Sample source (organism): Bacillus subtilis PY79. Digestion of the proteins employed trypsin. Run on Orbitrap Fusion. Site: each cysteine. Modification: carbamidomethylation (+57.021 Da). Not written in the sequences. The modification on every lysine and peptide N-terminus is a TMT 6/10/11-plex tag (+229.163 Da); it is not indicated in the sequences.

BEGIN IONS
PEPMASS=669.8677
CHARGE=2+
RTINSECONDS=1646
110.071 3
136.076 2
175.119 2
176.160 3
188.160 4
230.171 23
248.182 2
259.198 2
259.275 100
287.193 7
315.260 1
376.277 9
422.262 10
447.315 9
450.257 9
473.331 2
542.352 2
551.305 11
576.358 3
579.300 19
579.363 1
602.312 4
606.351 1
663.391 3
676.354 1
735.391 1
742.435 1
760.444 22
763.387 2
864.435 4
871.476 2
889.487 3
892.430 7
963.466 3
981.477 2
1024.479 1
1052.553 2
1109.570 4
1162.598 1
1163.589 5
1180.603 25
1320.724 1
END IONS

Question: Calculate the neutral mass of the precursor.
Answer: M = (m/z − 1.00728) × 2 = 1337.721 Da.

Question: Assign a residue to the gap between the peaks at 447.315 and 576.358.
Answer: The observed gap, 129.043, agrees with the residue mass of glutamate (E), 129.043.

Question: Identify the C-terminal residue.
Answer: The residue is lysine (K).

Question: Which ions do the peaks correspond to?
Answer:
| m/z | ion |
|---|---|
| 136.076 | imm(Y) |
| 230.171 | whole tag |
| 259.198 | a1 |
| 287.193 | b1 |
| 376.277 | y1 |
| 422.262 | a2 |
| 447.315 | y2 |
| 450.257 | b2 |
| 551.305 | a3 |
| 576.358 | y3 |
| 579.300 | b3 |
| 663.391 | y4 |
| 676.354 | b4 |
| 735.391 | a5 |
| 742.435 | y5-H2O |
| 760.444 | y5 |
| 763.387 | b5 |
| 864.435 | a6 |
| 871.476 | y6-H2O |
| 889.487 | y6 |
| 892.430 | b6 |
| 963.466 | b7 |
| 1052.553 | y7 |

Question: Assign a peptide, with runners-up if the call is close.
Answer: GYEPSEAK
How sure: 0.99

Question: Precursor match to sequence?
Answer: The error is -1.8 ppm relative to the theoretical m/z of 669.8689.

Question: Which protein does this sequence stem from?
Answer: 5-methyltetrahydropteroyltriglutamate--homocysteine methyltransferase (metE, P80877), residues 169 to 176.

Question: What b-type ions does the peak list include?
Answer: b1, b2, b3, b4, b5, b6 and b7.

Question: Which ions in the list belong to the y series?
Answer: y1, y2, y3, y4, y5, y6 and y7.